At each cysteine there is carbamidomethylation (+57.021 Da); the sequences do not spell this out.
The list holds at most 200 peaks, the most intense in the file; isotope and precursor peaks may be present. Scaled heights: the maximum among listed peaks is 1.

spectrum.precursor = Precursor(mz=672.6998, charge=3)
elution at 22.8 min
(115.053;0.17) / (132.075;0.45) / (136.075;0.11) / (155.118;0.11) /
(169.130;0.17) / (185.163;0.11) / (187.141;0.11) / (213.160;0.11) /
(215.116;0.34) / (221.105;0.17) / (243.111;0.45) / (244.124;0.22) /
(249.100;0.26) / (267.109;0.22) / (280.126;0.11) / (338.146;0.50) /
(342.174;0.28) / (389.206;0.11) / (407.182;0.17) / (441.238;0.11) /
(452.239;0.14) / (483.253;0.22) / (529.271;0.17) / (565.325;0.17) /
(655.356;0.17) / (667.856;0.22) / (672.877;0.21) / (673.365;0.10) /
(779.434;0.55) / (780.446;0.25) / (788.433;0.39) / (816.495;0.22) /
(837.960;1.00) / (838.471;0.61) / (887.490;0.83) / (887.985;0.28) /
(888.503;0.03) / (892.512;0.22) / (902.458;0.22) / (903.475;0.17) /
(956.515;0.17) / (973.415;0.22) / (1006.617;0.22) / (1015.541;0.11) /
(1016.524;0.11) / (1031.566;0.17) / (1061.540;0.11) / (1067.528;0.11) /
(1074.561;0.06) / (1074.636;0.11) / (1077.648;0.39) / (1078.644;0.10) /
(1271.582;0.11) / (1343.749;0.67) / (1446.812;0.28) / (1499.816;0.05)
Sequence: NQVVELGSDRGFVIINQK, 90%
PTMs: none
Chemical formula: C88H146N26O28
Calculated mass: 2015.0800 Da
Precursor error: -1.2 ppm
Bonds covered: 6 of 17
Measured neutral mass: 2015.078 Da
Residues whose order the peaks leave open: N1-Q2, L6-D9, R10-I15, N16-K18
Identified fragments: 837.96 (y15²⁺), 887.49 (y16²⁺), 779.43 (y14-H2O²⁺), 243.11 (b2), 788.43 (y14²⁺), 215.12 (a2), 887.99 (y16²⁺+i), 342.17 (b3), 1446.81 (y13), 389.21 (y3), 441.24 (b4), 1074.64 (y9)

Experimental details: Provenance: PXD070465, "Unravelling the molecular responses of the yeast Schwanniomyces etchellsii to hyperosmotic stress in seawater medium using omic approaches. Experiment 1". The sample: organism: Schwanniomyces etchellsii; strain: CECT 11406; material: yeast cells. enzyme=trypsin. MS used: TripleTOF 6600+.